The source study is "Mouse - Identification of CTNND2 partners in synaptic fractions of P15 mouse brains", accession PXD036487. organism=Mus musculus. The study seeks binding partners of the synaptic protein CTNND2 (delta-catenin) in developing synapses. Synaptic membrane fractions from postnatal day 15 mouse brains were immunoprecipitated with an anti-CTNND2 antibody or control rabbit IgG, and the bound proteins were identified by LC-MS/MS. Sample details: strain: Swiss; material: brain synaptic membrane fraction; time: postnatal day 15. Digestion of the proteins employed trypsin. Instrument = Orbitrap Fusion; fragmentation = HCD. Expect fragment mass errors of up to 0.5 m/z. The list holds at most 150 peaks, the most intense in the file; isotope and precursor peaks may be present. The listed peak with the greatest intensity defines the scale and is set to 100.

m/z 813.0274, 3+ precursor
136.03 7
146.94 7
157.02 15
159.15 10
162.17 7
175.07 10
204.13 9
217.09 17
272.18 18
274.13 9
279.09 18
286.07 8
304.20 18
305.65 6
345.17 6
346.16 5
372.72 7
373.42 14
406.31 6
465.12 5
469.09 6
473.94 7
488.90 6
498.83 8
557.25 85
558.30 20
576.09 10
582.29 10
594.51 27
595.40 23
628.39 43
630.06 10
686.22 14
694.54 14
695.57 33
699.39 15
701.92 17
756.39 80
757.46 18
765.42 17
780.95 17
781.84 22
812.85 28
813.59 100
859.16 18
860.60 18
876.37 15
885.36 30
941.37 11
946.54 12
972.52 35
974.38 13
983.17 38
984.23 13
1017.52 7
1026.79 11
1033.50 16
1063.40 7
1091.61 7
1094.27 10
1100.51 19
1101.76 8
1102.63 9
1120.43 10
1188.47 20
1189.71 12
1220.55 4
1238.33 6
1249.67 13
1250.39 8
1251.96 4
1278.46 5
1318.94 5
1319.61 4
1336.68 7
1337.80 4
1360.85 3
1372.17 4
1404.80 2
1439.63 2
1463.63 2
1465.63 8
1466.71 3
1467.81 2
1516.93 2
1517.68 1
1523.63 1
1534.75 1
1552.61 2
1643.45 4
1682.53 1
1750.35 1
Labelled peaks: {"175.07": "y1 +R", "272.18": "y2 +P", "557.25": "y5 +PST", "279.09": "y5^2", "628.39": "y6 +A", "699.39": "y7 +A", "756.39": "y8 +G", "885.36": "y9 +E", "972.52": "y10 +S", "1188.47": "y12 +SE", "594.51": "y12^2", "159.15": "b2 +GT", "372.72": "b7^2", "859.16": "b8 +D", "946.54": "b9 +S", "473.94": "b9^2", "1033.50": "b10 +S", "1120.43": "b11 +S", "1249.67": "b12 +E", "1336.68": "b13 +S", "1465.63": "b14 +E", "1552.61": "b15 +S", "941.37": "b19^2", "157.02": "y1-H2O", "780.95": "y16-H2O^2", "1319.61": "b13-NH3", "558.30": "y5 M+1", "757.46": "y8 M+1", "1337.80": "b13 M+1", "1466.71": "b14 M+1"}
Best candidate: GTQRSDVDSSSESESEGAAPSTPR - 0.99
Modifications: none; Elemental formula: C94H153N31O45; Error: -1.4 ppm; Intensity explained: 46%; Cleavages seen: 16 of 23; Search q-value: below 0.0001; Protein match: Treacle protein (Tcof1, O08784); Location: 599-622; Organism: Mus musculus; Order not fixed by the main ion series: G1-T2, Q3-V7, P20-T22